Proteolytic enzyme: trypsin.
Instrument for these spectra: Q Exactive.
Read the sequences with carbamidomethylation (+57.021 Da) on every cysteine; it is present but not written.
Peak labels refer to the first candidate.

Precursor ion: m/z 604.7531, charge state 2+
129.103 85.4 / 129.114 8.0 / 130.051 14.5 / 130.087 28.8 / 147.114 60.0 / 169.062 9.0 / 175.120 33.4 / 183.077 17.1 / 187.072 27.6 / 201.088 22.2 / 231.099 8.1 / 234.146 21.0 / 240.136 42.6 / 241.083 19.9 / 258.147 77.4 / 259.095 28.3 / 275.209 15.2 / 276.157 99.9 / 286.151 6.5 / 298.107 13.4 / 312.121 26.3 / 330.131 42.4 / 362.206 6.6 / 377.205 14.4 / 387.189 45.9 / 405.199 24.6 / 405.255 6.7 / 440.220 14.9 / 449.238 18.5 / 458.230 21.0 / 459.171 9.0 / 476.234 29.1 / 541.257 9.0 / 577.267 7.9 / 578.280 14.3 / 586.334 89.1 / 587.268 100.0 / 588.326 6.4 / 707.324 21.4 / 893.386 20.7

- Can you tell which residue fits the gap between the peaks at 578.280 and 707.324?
  Gap of 129.044 observed, consistent with residue mass 129.043 for glutamate (E).

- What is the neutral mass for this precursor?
  1207.492 Da = 2 × (m/z − 1.00728).

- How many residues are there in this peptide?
  The peptide is 11 residues long.

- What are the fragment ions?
  y1-H2O = 129.103 | y1-NH3 = 130.087 | y1 = 147.114 | b2-H2O = 169.062 | b2 = 187.072 | y2-NH3 = 258.147 | b3-H2O = 298.107 | y3 = 362.206 | y4 = 449.238 | y5 = 578.280 | y6 = 707.324 | y8 = 893.386

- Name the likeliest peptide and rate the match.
  EGEGEEESSQK
Match confidence: 0.99
Also possible: none

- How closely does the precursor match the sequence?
  m/z (calc) = 604.7493; error = +6.3 ppm.

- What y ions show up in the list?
  y1, y3, y4, y5, y6 and y8.

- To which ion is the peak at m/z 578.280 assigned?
  m/z 578.280 is labelled y5, which refers to the last 5 residues (ESSQK), charge 1+.

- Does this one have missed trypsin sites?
  The peptide contains none.